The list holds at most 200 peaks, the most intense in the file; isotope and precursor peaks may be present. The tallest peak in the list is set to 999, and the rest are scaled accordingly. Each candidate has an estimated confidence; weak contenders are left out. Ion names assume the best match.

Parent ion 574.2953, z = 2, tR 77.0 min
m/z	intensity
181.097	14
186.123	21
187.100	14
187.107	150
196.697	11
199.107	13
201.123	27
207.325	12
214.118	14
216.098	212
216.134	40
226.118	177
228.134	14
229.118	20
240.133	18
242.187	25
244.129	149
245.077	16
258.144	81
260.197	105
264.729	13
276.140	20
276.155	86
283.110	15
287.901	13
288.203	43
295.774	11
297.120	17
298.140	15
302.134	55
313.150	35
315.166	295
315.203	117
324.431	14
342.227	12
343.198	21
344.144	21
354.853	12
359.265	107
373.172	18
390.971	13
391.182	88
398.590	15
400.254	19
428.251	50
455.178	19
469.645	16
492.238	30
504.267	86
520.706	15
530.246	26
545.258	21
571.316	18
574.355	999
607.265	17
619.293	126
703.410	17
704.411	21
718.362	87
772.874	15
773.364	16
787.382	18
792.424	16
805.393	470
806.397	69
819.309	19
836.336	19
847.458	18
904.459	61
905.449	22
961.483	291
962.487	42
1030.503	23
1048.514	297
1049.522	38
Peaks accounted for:
  276.155 y2+ +EK
  391.182 y3+ +D
  504.267 y4+ +L
  619.293 y5+ +D
  718.362 y6+ +V
  805.393 y7+ +S
  904.459 y8+ +V
  961.483 y9+ +G
  1048.514 y10+ +S
  187.107 b2+ +VS
  244.129 b3+ +G
  343.198 b4+ +V
  258.144 y2-H2O+
  373.172 y3-H2O+
  787.382 y7-H2O+
  1030.503 y10-H2O+
  226.118 b3-H2O+
  216.134 a3+
  315.203 a4+
  201.123 DL-CO internal
  229.118 DL internal
  245.077 DE internal
  302.134 SVD internal
  344.144 DLD internal
  806.397 y7+ isotope
  962.487 y9+ isotope
  1049.522 y10+ isotope
Candidate sequences:
1. VSGVSVDLDEK (0.99)
Modified residues: none
Formula: C48H82N12O20
Theoretical neutral mass: 1146.5768 Da
Precursor error: -0.7 ppm
Share of listed intensity explained: 52%
Bonds covered: 9 of 10
Precursor neutral mass: 1146.576 Da
Order taken from the database: E10-K11

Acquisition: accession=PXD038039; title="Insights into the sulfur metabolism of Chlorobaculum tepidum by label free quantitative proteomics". Sample source (organism): Chlorobaculum tepidum TLS. The sample: material: whole cell lysate; time: 40 hours post incubation. Protease for the digest: trypsin. Fragmentation was done with HCD.